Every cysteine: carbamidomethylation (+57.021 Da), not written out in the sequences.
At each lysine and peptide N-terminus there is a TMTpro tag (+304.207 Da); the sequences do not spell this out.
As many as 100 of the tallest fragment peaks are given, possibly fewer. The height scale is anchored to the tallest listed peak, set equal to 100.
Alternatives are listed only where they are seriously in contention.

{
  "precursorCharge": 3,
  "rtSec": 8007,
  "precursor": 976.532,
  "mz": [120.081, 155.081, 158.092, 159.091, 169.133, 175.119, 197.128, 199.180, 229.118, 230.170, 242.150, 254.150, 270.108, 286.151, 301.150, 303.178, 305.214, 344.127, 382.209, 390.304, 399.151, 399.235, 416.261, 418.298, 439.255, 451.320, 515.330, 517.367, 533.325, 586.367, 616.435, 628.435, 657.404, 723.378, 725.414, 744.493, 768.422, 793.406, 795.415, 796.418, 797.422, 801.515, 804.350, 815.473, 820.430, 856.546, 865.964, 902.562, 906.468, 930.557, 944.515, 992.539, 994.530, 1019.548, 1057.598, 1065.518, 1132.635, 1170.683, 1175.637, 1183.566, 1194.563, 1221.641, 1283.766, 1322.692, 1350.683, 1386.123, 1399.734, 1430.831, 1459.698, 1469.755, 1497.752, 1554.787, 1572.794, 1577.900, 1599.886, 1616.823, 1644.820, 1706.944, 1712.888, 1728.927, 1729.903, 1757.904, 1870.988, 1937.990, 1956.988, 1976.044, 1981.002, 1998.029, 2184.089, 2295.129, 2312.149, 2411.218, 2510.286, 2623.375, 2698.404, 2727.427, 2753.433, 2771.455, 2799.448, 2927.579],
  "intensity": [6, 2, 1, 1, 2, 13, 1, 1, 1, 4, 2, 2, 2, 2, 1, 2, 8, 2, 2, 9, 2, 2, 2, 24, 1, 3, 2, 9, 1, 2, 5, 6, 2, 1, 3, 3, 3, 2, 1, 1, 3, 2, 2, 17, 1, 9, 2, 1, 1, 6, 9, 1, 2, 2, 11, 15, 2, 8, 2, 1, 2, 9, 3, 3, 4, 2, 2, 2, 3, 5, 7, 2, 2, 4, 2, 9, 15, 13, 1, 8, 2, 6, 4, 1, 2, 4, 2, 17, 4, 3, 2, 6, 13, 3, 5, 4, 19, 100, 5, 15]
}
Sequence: IVVQGEPGDEFFIILEGTAAVLQR with a sodium ion in place of a proton (+21.982 Da); the site is not settled 90%
Protein: cAMP-dependent protein kinase type I-alpha regulatory subunit (Prkar1a, Q9DBC7)
Species: Mus musculus
Neutral mass: 2926.574 Da
Annotation: {"120.081": "F immonium", "155.081": "PG internal", "158.092": "y1-NH3", "175.119": "y1", "242.150": "LQ internal", "286.151": "y2-NH3", "301.150": "GTAA internal", "303.178": "y2", "305.214": "intact tag", "390.304": "a1", "399.235": "y3-NH3", "416.261": "y3", "418.298": "b1", "515.330": "y4", "517.367": "b2", "586.367": "y5", "616.435": "b3", "657.404": "y6", "744.493": "b4", "801.515": "b5", "815.473": "y8", "902.562": "a6", "930.557": "b6", "944.515": "y9", "1057.598": "y10", "1170.683": "y11", "1221.641": "b9", "1283.766": "y12", "1322.692": "a10", "1350.683": "b10", "1430.831": "y13", "1469.755": "a11", "1497.752": "b11", "1577.900": "y14", "1616.823": "a12", "1644.820": "b12", "1706.944": "y15", "1729.903": "a13", "1757.904": "b13", "1870.988": "b14", "1981.002": "y18-NH3", "1998.029": "y18", "2184.089": "y20", "2295.129": "y21-NH3", "2312.149": "y21", "2411.218": "y22", "2510.286": "y23", "2927.579": "precursor"}

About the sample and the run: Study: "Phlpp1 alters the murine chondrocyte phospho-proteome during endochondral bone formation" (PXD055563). Material from Mus musculus was analysed. Sample details: material: chondrocytes; extract: total protein (unenriched); fraction: 08. Protease: trypsin. These spectra were measured on Orbitrap Fusion Lumos.